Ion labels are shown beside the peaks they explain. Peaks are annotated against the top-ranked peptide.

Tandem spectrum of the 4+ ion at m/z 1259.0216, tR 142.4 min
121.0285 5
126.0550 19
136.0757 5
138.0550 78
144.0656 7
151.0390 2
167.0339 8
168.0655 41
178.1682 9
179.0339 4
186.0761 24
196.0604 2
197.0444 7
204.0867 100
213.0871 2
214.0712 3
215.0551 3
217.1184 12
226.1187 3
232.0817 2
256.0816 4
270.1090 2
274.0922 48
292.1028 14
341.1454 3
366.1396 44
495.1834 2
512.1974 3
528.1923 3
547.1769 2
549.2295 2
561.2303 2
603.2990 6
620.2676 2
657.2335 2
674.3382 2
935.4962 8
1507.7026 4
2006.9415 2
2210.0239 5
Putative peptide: no reliable match

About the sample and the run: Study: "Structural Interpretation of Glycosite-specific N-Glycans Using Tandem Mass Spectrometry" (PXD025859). Sample conditions: organism: Mus musculus; material: brain; treatment: untreated; extract: C18 desalting, MAX then HILIC glycopeptide enrichment. enzyme=trypsin. The fragmentation method was HCD, and the measurements were made on Orbitrap Fusion Lumos.